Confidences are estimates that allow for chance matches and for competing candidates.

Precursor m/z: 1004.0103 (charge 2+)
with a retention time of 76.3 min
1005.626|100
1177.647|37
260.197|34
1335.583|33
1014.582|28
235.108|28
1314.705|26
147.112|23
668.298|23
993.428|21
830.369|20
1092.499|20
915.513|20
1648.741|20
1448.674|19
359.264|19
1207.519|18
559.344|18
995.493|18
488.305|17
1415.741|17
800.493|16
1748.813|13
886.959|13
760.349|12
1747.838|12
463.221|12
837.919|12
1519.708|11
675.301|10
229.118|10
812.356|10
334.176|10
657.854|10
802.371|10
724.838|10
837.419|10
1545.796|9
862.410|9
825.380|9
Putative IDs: {"YAVEETHYVDQIAEVLK": 0.99}
Mods: none; Formula: C91H139N21O30; Monoisotopic mass: 2005.9997 Da; Matched intensity: 82%; Cleavages seen: 15 of 16
Explained peaks: {"y1": 147.112, "y2": 260.197, "y3": 359.264, "y4": 488.305, "y5": 559.344, "y7": 800.493, "y8": 915.513, "y9": 1014.582, "y10": 1177.647, "y11": 1314.705, "y11^2+": 657.854, "y12": 1415.741, "y14^2+": 837.419, "y15^2+": 886.959, "b2": 235.108, "b3": 334.176, "b4": 463.221, "b7": 830.369, "b8": 993.428, "b9": 1092.499, "b10": 1207.519, "b11": 1335.583, "b11^2+": 668.298, "b12": 1448.674, "b12^2+": 724.838, "b13": 1519.708, "b13^2+": 760.349, "b14": 1648.741, "b15": 1747.838, "b6-H2O": 675.301, "b7-H2O": 812.356, "a7": 802.371, "precursor-NH3^2+": 995.493, "internal VE": 229.118, "y14^2+ isotope": 837.919}

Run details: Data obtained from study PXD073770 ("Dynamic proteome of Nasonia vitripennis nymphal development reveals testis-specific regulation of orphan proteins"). The biological material was derived from Nasonia vitripennis. Enzymatic digestion was performed using trypsin. Source instrument: Q Exactive HF.